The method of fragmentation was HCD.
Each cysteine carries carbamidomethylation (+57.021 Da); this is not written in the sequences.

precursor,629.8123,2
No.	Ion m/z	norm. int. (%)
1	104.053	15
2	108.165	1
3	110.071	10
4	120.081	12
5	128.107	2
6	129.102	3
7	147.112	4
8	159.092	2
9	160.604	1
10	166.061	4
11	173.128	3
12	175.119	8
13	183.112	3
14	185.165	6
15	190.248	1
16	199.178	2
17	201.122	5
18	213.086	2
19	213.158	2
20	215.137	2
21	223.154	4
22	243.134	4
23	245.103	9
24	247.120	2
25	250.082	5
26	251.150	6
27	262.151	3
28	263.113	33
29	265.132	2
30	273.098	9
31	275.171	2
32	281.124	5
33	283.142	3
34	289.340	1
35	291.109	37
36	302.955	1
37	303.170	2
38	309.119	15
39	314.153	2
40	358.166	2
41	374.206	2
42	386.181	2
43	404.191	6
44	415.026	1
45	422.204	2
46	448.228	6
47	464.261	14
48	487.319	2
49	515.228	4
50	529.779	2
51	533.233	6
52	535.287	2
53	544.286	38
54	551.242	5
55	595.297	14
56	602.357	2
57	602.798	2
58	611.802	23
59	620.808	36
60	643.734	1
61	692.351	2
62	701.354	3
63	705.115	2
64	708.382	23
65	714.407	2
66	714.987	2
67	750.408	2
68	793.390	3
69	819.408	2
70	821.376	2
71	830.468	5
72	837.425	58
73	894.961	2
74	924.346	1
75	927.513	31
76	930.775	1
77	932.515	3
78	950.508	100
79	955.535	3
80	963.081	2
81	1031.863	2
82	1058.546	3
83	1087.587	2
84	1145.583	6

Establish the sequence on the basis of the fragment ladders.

Charge 2+ and m/z 629.8123 put the neutral mass of the precursor at 1257.610 Da.

From the C-terminus, the y series, with water plus one proton (19.018) as its origin:
y1 175.119: +156.101 = R
y2 262.151: +87.032 = S
y3 448.228: +186.077 = W
y4 595.297: +147.069 = F
y5 708.382: +113.085 = L/I
y6 837.425: +129.043 = E
y7 950.508: +113.083 = L/I
Delta (MH+ - last y): 308.11 = an open gap

The b-ion series, read from the N-terminus, with a start of 1.007 (one proton):
b ion 309.119: +308.112 = an open gap
b ion 422.204: +113.085 = L/I
b ion 551.242: +129.038 = E

Combined: (308.112 Da)LELFWSR. These steps give only the mass of each gap. Each L may be isoleucine.

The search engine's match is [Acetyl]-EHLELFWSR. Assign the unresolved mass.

308.112 Da is [Acetyl]-EH, whose residues add up to 308.112.
The peptide's calculated mass is 1257.614 Da.

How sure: 0.99
Peak annotations: 175.119: y_1+ +R, 262.151: y_2+ +S, 448.228: y_3+ +W, 595.297: y_4+ +F, 708.382: y_5+ +L, 837.425: y_6+ +E, 950.508: y_7+ +L, 544.286: y_8++ +H, 309.119: b_2+ +[Acetyl]-EH, 422.204: b_3+ +L, 551.242: b_4+ +E, 819.408: y_6-H2O+, 535.287: y_8-H2O++, 291.109: b_2-H2O+, 404.191: b_3-H2O+, 533.233: b_4-H2O+, 793.390: b_6-H2O+, 281.124: a_2+, 620.808: p-H2O++, 215.137: int LE-CO, 223.154: int HL-CO, 243.134: int LE, 251.150: int HL, 110.071: immonium H, 120.081: immonium F, 159.092: immonium W